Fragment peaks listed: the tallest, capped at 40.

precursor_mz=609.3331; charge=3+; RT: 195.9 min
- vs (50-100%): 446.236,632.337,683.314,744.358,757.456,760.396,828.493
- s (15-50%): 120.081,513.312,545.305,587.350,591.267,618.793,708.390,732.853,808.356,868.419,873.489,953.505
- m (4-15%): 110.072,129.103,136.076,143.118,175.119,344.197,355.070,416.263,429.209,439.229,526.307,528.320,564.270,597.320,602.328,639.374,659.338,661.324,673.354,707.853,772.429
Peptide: AAIAQAIANELQSVPSSR [90%]
Mods: none
Calculated mass: 1824.9694 Da
Precursor mass error: +4.4 ppm
Share of listed intensity explained: 30%
Bond coverage: 6 of 17
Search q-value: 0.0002
Protein's organism: Toxoplasma gondii
Neutral mass: 1824.977 Da
Interpreted peaks: 175.119 [y1] | 429.209 [y4-17] | 446.236 [y4] | 545.305 [y5] | 632.337 [y6] | 760.396 [y7] | 953.505 [b10]

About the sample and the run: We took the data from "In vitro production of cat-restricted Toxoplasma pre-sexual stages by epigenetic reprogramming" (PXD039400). Species in the dataset: Homo sapiens and Toxoplasma gondii RH. Sample details: strain: RH AP2XII-1 mAID / AP2XI-2 mAID; material: infected human foreskin fibroblast cells; genotype: AP2XII-1 and AP2XI-2 conditional double knockdown (auxin-inducible degron); treatment: indole-3-acetic acid (AP2 depletion); time: 48 h; medium: DMEM with 10% fetal bovine serum. Peptides were produced with trypsin as the protease. MS instrument: Q Exactive HF.